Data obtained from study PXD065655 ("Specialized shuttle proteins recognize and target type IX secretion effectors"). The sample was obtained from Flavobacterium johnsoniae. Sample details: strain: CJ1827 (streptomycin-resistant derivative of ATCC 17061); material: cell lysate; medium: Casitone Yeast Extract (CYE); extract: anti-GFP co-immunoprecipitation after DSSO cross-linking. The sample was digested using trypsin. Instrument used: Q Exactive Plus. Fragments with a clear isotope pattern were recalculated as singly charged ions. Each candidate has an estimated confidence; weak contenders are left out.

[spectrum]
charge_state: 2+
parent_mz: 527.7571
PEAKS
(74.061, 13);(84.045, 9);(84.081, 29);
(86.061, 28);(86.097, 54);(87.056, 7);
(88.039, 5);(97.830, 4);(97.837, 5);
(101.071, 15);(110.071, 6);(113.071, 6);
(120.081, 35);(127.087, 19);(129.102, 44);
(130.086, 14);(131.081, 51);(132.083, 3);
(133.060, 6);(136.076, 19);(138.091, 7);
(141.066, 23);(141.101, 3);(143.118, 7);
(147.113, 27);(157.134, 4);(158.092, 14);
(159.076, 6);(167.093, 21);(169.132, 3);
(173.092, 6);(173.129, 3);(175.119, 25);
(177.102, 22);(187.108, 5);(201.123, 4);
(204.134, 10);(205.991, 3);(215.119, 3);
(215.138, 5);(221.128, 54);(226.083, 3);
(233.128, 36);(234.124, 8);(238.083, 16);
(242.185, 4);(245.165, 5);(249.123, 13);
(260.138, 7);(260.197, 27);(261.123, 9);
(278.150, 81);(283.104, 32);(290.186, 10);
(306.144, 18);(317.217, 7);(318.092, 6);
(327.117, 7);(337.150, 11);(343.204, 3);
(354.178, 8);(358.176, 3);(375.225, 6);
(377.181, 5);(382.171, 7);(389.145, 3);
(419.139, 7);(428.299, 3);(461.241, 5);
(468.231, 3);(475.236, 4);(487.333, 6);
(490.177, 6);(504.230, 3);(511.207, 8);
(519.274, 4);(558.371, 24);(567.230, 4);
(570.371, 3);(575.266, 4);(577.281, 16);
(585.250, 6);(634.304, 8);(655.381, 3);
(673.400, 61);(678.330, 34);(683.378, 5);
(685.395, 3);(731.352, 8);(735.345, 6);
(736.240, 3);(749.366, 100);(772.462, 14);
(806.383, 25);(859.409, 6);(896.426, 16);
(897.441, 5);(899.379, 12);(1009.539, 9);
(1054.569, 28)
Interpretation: (+57.02)-TFATSDDLK
ID confidence: 80%
Other candidates: another sequence or form (confidence 20%)
Identified fragments: 749.366 -> y7, 278.150 -> a2, 86.097 -> immonium L/I, 131.081 -> a1, 129.102 -> y1-H2O, 120.081 -> immonium F, 678.330 -> y6, 84.081 -> immonium K-NH3, 260.197 -> y2, 147.113 -> y1, 306.144 -> b2, 577.281 -> y5, 896.426 -> y8, 130.086 -> y1-NH3, 74.061 -> immonium T, 731.352 -> y7-H2O, 419.139 -> int(TSDD), 159.076 -> b1, 375.225 -> y3, 318.092 -> int(SDD), 88.039 -> immonium D, 377.181 -> b3, 242.185 -> y2-H2O